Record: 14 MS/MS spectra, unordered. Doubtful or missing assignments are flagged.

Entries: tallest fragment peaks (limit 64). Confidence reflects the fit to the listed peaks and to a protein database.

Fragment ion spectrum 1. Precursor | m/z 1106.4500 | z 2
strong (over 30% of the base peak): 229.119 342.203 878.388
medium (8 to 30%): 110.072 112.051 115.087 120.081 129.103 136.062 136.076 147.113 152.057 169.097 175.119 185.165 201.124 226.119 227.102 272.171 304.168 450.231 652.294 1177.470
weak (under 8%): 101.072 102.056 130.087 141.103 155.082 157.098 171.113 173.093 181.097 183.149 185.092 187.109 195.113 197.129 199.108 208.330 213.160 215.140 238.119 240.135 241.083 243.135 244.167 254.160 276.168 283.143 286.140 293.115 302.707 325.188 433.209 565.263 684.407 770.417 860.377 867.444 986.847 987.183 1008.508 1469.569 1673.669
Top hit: VEIVGFYEDS(ph)DPESDSSTR
ID confidence: very strong, 99%
Elemental formula: C90H135N22O41P
Share of listed intensity explained: 62%
Order not fixed by the main ion series: V1-E2, V4-D11, P12-E13
Peak identities: imm E 102.06, imm F 120.08, int VG-CO 129.10, imm Y 136.08, int VG 157.10, y1 175.12, int IV-CO 185.17, int PE-CO 199.11, a2 201.12, int IV 213.16, int EI-CO 215.14, int PE 227.10, b2 229.12, int EI 243.14, y2 276.17, int YE 293.12, int VGF 304.17, b3 342.20, y4-NH3 433.21, y4 450.23, y5 565.26, y6 652.29, y8-H2O 860.38, y8 878.39, y11-H3PO4 1177.47, y13-H3PO4 1469.57, y15-H3PO4 1673.67

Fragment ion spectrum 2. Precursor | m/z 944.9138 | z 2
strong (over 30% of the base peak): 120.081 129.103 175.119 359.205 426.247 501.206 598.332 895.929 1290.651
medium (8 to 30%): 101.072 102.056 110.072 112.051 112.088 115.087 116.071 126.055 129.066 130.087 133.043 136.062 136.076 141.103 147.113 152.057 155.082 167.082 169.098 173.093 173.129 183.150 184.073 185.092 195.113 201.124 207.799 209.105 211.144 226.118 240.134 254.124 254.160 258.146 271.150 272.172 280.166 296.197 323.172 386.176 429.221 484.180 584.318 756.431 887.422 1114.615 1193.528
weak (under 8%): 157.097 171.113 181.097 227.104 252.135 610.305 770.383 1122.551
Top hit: NRDDPFYIGDLGS(ph)PSR
ID confidence: strong, 90%
Elemental formula: C78H118N23O30P
Share of listed intensity explained: 45%
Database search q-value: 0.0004
Order not fixed by the main ion series: N1-R2, P5-D10, L11-S13, P14-S15
Peak identities: imm R-NH3 112.09, imm F 120.08, imm Y 136.08, int PS-CO 157.10, int PS-H2O 167.08, int IG 171.11, y1 175.12, int PS 185.09, b2-NH3 254.12, b2 271.15, y3 359.21, b3 386.18, b4-NH3 484.18, b4 501.21, y6-H3PO4 598.33, y8-H3PO4 770.38, precursor-H3PO4 2+ 895.93, b10 1193.53, y12-H3PO4 1290.65

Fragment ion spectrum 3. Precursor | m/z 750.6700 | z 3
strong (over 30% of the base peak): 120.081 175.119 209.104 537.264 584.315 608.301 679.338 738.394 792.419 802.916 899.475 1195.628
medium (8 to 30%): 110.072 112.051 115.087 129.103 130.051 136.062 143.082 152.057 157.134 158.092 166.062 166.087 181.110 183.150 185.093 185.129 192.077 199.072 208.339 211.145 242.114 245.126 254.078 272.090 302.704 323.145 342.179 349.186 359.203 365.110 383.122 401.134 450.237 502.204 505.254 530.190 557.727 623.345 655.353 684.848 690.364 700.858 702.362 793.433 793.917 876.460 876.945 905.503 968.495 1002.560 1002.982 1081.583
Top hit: (ac)-SS(ph)SDFETERSPLLAASTSSR
ID confidence: weak, 45%
Close rivals: (ac)-SSS(ph)DFETERSPLLAASTSSR, very weak, 35%; (ac)-S(ph)SSDFETERSPLLAASTSSR, very weak, 15%
These differ only in where the modification sits.
Peak identities, assuming the first: int AA-CO 115.09, imm F 120.08, b1 130.05, int AA 143.08, int LA-CO 157.13, y1-NH3 158.09, y3-H2O 2+ 166.09, y1 175.12, int PL-CO 183.15, int SP 185.09, int LA 185.13, b2-H3PO4 199.07, int PL 211.15, y2-NH3 245.13, y3 349.19, b4-H3PO4 401.13, y4 450.24, y5 537.26, y6 608.30, y12 2+ 623.35, y7 679.34, y14 2+ 738.39, y8 792.42, y15-H2O 2+ 793.92, y15 2+ 802.92, y16 2+ 876.46, y9 905.50, y10 1002.56

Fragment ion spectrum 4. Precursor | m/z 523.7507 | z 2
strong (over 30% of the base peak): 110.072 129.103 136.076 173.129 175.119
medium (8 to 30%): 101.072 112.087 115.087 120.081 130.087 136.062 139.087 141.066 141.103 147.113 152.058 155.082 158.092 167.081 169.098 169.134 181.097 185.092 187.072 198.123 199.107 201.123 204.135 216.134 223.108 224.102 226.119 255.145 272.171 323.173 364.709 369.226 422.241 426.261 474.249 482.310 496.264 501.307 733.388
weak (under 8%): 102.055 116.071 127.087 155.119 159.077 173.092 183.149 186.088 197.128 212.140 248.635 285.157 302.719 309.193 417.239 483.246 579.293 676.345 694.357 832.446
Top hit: SKS(ph)YPSLGK
ID confidence: strong, 95%
Elemental formula: C43H72N11O17P
Share of listed intensity explained: 31%
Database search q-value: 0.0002
Order not fixed by the main ion series: S1-K2, S3-Y4, P5-L7
Peak identities: y1-H2O 129.10, y1-NH3 130.09, imm Y 136.08, y1 147.11, b2-H2O 198.12, b2-NH3 199.11, y2 204.14, b2 216.13, b3-H3PO4 285.16, y5 501.31, y7-H3PO4 733.39

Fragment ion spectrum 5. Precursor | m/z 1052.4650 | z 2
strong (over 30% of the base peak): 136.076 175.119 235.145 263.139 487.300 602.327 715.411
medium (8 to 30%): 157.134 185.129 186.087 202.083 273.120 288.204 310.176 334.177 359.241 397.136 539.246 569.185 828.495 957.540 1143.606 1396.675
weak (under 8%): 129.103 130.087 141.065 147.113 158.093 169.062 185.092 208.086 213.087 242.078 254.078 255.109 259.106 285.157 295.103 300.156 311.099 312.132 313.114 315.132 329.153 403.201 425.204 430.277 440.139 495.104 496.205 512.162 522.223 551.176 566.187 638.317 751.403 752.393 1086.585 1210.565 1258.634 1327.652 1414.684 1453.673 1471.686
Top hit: YVANSGSS(ph)DGEEIIDGAALR
ID confidence: moderate, 75%
Close rivals: YVANSGS(ph)SDGEEIIDGAALR, very weak, 20%
These differ only in where the modification sits.
Peak identities, assuming the first: imm Y 136.08, int AL-CO 157.13, y1-NH3 158.09, y1 175.12, int AL 185.13, int AN 186.09, int NS 202.08, a2 235.15, int ANS-H2O 255.11, int NSG 259.11, b2 263.14, int ANS 273.12, int VAN 285.16, y2 288.20, int DGAA 315.13, b3 334.18, y3 359.24, y4 430.28, y5 487.30, y6 602.33, y7 715.41, y8 828.50, y9 957.54, y10 1086.59, y11 1143.61, y12 1258.63, y13-H3PO4 1327.65, y14-H3PO4 1414.68

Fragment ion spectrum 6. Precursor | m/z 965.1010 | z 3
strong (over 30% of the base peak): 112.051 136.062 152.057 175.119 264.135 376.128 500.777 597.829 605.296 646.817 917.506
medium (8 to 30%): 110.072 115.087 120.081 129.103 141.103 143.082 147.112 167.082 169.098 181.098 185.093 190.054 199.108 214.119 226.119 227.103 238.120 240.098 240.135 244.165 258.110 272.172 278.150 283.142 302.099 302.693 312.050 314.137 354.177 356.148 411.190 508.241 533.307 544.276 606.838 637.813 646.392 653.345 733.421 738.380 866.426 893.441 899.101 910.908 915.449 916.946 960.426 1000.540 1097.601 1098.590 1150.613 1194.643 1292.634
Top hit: SSTAKS(ph)PPPPTDPEEPPT(ph)PSSIGTSIR
ID confidence: moderate, 65%
Close rivals: S(ph)STAKSPPPPTDPEEPPT(ph)PSSIGTSIR, very weak, 10%; SS(ph)TAKSPPPPTDPEEPPT(ph)PSSIGTSIR, very weak, 5%
These differ only in where the modification sits.
Peak identities, assuming the first: y1 175.12, b3-H2O 258.11, int PTD 314.14, int PEE 356.15, int PPT(ph) 376.13, int PPTD 411.19, y10-H3PO4 2+ 500.78, int PPPTD 508.24, y5 533.31, b6-H3PO4 544.28, y12-H3PO4 2+ 597.83, int PPPPTD 605.30, y12-H2O 2+ 637.81, y6 646.39, y12 2+ 646.82, y7 733.42, b8-H3PO4 738.38, y9 917.51, y10-H3PO4 1000.54, y11-H3PO4 1097.60, y12-H3PO4 1194.64, y12 1292.63

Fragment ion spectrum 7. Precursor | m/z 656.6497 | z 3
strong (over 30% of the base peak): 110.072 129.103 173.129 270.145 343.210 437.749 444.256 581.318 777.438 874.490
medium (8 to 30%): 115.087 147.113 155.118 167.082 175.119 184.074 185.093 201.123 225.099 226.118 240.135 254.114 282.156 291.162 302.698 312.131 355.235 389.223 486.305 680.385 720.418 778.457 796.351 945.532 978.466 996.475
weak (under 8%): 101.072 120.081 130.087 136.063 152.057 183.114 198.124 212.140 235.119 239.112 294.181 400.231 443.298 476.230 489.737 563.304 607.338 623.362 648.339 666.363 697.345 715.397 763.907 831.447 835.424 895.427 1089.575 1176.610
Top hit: SIS(ph)LSSHSNTPPVHTPAR
ID confidence: weak, 60%
Close rivals: SISLS(ph)SHSNTPPVHTPAR, very weak, 25%; SISLSS(ph)HSNTPPVHTPAR, very weak, 10%
These differ only in where the modification sits.
Peak identities, assuming the first: imm H 110.07, a2 173.13, y1 175.12, b2-H2O 183.11, b2 201.12, int SH 225.10, int HT 239.11, b3-H3PO4 270.15, y5-H2O 2+ 282.16, y5 2+ 291.16, int PPV 294.18, int SSH 312.13, y3 343.21, y7 2+ 389.22, y8 2+ 437.75, y4 444.26, y5-H2O 563.30, y5 581.32, y12-H2O 2+ 648.34, y6 680.39, y7 777.44, y16-H3PO4 2+ 835.42, y8 874.49, b9-H3PO4 895.43, b10-H3PO4 996.48, y10 1089.58, y11 1176.61

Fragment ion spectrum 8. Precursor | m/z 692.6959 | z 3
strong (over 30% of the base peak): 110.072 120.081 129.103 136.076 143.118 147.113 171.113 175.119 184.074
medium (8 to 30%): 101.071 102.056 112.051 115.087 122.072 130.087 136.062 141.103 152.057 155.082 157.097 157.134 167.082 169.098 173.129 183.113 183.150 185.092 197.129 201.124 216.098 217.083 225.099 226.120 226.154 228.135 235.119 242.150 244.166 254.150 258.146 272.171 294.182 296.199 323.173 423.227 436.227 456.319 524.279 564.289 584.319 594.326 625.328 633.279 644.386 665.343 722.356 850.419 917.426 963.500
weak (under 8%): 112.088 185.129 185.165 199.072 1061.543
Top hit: LSGGAAQSLLSQLQGTGAFNR
ID confidence: strong, 90%
Close rivals: AVALGVAVGSGYLYETTFEK selected as M+1, very weak, 5%
The evidence is split between these peptides.
Elemental formula: C88H146N28O30
Share of listed intensity explained: 28%
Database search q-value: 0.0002
Order not fixed by the main ion series: L1-S2, G4-Q12, G17-A18, F19-N20
Peak identities, assuming the first: imm Q 101.07, imm R-NH3 112.09, imm F 120.08, a2 173.13, y1 175.12, b2-H2O 183.11, b2 201.12, int GTG 216.10, b3 258.15, y3 436.23, y5 564.29, y6 665.34, y7 722.36, y8 850.42, y9 963.50

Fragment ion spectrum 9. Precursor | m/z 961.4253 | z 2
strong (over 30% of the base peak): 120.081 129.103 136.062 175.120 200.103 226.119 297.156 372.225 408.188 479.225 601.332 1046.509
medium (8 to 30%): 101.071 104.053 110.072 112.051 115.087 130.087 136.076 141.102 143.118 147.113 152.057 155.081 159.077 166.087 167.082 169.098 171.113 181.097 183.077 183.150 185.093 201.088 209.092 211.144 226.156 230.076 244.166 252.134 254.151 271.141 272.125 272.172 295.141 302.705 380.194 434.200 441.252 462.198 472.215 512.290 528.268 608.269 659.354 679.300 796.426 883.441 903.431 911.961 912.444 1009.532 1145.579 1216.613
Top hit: (pyro)-QPAQAEAVYSHFAS(ph)PQK
ID confidence: very strong, 99%
Elemental formula: C83H121N22O29P
Share of listed intensity explained: 65%
Order not fixed by the main ion series: Q1-P2, A3-Q4, V8-S14, P15-Q16
Peak identities: imm Q 101.07, imm H 110.07, imm F 120.08, y1-H2O 129.10, y1-NH3 130.09, imm Y 136.08, int PA-CO 141.10, int AV-CO 143.12, y1 147.11, int PA 169.10, int AV 171.11, a2 181.10, int AE-H2O 183.08, int AQ 200.10, int AE 201.09, b2 209.09, int PQ 226.12, a3 252.13, int AQA 271.14, int AEA 272.13, int PAQ 297.16, y3 372.23, a4 380.19, b4 408.19, b5-NH3 462.20, b5 479.23, b6 608.27, y6-H3PO4 659.35, b7 679.30, y8-H3PO4 883.44, precursor-H3PO4 2+ 912.44, y9-H3PO4 1046.51, y10-H3PO4 1145.58, y11-H3PO4 1216.61

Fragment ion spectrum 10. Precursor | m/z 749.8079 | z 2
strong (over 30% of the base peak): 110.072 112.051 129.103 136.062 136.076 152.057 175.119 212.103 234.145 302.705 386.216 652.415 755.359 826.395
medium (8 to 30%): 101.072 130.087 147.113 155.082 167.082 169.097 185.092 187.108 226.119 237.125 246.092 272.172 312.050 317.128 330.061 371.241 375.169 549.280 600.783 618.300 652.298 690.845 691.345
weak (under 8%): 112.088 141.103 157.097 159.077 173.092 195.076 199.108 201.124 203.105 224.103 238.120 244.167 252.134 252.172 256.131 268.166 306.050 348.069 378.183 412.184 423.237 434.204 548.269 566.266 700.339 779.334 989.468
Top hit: (ac)-ASPNYAHS(ph)YPGGR
ID confidence: strong, 95%
Elemental formula: C62H88N19O23P
Share of listed intensity explained: 31%
Order not fixed by the main ion series: A1-N4, Y5-S8, P10-G12
Peak identities: imm H 110.07, imm R-NH3 112.09, imm Y 136.08, a2 173.09, y1 175.12, int PGG 212.10, int PNY 375.17, y7-H3PO4 2+ 378.18, y4 386.22, b4 412.18, y5 549.28, y11-H3PO4 2+ 600.78, y6-H3PO4 618.30, y7-H3PO4 755.36, y8-H3PO4 826.40, y9-H3PO4 989.47

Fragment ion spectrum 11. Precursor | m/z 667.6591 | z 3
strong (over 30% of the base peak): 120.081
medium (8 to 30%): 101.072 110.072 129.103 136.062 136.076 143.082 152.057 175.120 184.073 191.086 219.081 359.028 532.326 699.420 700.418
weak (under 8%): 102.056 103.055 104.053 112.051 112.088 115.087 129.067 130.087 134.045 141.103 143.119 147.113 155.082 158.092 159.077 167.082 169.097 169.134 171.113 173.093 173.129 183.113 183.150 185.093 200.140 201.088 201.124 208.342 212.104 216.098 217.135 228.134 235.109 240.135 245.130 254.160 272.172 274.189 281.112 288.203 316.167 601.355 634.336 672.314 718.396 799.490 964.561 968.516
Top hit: QVSMPFASQQVVS(ph)PFLR
ID confidence: strong, 90%
Elemental formula: C87H138N23O27PS
Share of listed intensity explained: 40%
Order not fixed by the main ion series: Q1-V2, S3-S13, P14-F15
Peak identities: a1 101.07, imm M 104.05, imm R-NH3 112.09, imm F 120.08, y1-NH3 158.09, y1 175.12, a2 200.14, b2 228.13, y2 288.20, int PFA 316.17, y4 532.33, y5-H3PO4 601.36, b6-H2O 672.31, y6-H3PO4 700.42, y7-H3PO4 799.49

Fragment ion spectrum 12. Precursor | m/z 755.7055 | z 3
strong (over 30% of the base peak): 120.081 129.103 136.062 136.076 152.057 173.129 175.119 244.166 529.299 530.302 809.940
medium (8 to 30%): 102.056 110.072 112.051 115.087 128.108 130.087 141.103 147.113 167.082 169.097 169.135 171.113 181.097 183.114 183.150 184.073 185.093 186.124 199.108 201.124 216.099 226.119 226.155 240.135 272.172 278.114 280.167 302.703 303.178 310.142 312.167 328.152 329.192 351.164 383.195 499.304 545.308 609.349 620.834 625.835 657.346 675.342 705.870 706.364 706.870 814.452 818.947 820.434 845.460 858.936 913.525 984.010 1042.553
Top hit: VTGGYAPSIAPSERS(ph)NVGLPGR
ID confidence: weak, 45%
Close rivals: VTGGYAPSIAPS(ph)ERSNVGLPGR, weak, 40%
These differ only in where the modification sits.
Peak identities, assuming the first: imm E 102.06, imm Y 136.08, a2 173.13, y1 175.12, b2-H2O 183.11, b2 201.12, int TGG 216.10, b3-H2O 240.14, int GGY 278.11, y3-NH3 312.17, y3 329.19, y5 499.30, y12-H3PO4 2+ 625.84, y16-H3PO4 2+ 809.94, y17-H3PO4 2+ 845.46, y16 2+ 858.94, y20-H3PO4 2+ 984.01

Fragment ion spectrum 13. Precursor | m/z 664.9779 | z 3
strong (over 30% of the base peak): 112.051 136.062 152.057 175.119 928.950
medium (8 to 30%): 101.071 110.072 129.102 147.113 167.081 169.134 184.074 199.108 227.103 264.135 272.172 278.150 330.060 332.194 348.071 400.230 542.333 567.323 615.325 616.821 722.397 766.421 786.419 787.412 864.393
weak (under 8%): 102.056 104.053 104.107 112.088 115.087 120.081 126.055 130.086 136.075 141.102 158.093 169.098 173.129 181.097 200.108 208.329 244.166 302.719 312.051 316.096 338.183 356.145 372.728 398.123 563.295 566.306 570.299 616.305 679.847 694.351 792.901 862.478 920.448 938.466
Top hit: TPPPQSLT(ph)VQPVTS(ph)PQR
ID confidence: weak, 55%
Close rivals: TPPPQS(ph)LTVQPVTS(ph)PQR, very weak, 15%; TPPPQSLT(ph)VQPVT(ph)SPQR, very weak, 10%
These differ only in where the modification sits.
Peak identities, assuming the first: imm Q 101.07, imm R-NH3 112.09, y1-NH3 158.09, y1 175.12, b2-H2O 181.10, b2 199.11, b3-H2O 278.15, y3 400.23, y5-H3PO4 570.30, y7-H3PO4 766.42, y7 864.39

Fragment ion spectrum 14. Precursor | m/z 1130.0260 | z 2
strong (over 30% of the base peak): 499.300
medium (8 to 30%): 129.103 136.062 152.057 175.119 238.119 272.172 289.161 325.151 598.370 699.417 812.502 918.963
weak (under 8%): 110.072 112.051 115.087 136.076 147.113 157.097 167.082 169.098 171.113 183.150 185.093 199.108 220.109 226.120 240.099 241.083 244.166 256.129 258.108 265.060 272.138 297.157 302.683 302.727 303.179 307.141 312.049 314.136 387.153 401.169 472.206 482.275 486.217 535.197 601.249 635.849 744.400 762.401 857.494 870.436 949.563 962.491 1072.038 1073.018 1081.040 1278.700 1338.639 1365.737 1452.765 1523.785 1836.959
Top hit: SPAS(ph)PTDASSNTNHLTVPIGGR
ID confidence: moderate, 65%
Close rivals: S(ph)PASPTDASSNTNHLTVPIGGR, very weak, 35%
These differ only in where the modification sits.
Peak identities, assuming the first: imm H 110.07, a2 157.10, b2-H2O 167.08, int PA 169.10, int IG 171.11, y1 175.12, b2 185.09, int PT 199.11, b3-H2O 238.12, b3 256.13, int S(ph)P 265.06, y3-NH3 272.14, y3 289.16, int PTD 314.14, b4-H3PO4 325.15, int PTDAS 472.21, y5-NH3 482.28, y5 499.30, y6 598.37, y7 699.42, y15 2+ 762.40, y8 812.50, y17 2+ 870.44, y18 2+ 918.96, y9 949.56, precursor-H3PO4 2+ 1081.04, y12 1278.70, y13 1365.74, y14 1452.77, y15 1523.79

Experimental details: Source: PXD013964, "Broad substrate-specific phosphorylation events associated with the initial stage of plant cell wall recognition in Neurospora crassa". The sample material stems from Neurospora crassa. enzyme=trypsin. Acquisition instrument: Q Exactive.